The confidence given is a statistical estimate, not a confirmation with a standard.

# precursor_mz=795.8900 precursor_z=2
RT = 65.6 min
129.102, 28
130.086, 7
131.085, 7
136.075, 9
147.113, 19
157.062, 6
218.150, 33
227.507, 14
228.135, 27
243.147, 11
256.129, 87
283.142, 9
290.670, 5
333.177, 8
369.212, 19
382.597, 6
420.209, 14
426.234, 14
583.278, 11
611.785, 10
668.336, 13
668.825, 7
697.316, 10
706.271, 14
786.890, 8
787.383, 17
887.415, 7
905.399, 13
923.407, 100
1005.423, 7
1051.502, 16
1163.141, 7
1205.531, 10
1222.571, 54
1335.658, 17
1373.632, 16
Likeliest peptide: (fo)-QVLGNKPENYSDAK
Reliability: very likely, 90%
Also possible: none in contention
Modified residues: formylation on the N-terminus | Monoisotopic mass: 1589.7686 Da | Mass error: -1.9 ppm | Bonds covered: 12 of 13 | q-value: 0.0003 | Taxon: Saccharomyces cerevisiae | Neutral mass: 1589.765 Da
Peaks accounted for:
ion	m/z
y1	147.113
y2	218.150
y3	333.177
y4	420.209
y5	583.278
y6	697.316
y8	923.407
y9	1051.502
y11	1222.571
y11(2+)	611.785
y12	1335.658
y12(2+)	668.336
b1	157.062
b2	256.129
b3	369.212
b4	426.234
b12	1373.632
y1-H2O	129.102
y1-NH3	130.086
y8-H2O	905.399
y11-NH3	1205.531
a2	228.135
precursor-H2O(2+)	786.890
precursor-NH3(2+)	787.383
int NK	243.147
int PENYSD	706.271
imm Y	136.075

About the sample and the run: Taxonomy: Saccharomyces cerevisiae. Sample conditions: material: mitochondria. Peptides were produced with trypsin as the protease. The instrument used was Orbitrap Exploris 480.